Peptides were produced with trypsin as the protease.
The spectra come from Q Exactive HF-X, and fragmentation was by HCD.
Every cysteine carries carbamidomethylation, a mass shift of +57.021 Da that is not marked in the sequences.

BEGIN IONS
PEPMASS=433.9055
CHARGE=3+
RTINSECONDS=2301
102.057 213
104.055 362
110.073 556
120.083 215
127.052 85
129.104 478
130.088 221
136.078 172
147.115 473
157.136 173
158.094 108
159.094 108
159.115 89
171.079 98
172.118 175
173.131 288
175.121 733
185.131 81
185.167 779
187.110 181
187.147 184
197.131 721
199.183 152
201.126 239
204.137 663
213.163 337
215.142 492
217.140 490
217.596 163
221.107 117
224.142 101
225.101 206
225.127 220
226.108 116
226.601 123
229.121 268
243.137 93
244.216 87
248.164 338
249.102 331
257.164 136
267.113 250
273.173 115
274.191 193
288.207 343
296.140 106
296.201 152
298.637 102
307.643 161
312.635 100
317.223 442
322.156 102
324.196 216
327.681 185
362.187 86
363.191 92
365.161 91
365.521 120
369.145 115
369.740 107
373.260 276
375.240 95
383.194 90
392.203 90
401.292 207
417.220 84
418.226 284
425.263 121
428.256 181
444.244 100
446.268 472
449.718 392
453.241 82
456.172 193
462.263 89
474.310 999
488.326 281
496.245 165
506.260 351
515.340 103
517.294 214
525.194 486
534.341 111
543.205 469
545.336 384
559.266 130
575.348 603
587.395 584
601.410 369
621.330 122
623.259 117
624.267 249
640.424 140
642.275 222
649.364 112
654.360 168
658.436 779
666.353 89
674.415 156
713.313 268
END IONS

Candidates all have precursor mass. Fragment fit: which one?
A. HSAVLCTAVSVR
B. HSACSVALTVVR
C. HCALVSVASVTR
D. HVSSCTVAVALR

Option: B; peptide: HSACSVALTVVR.

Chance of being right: 0.99
Peak labels: 110.073 immonium H, 158.094 y1-NH3, 175.121 y1, 225.101 b2, 257.164 y2-NH3, 274.191 y2, 296.140 b3, 312.635 b6-H2O++, 373.260 y3, 456.172 b4, 474.310 y4, 525.194 b5-H2O, 543.205 b5, 587.395 y5, 624.267 b6-H2O, 640.424 y6-H2O, 642.275 b6, 658.436 y6, 713.313 b7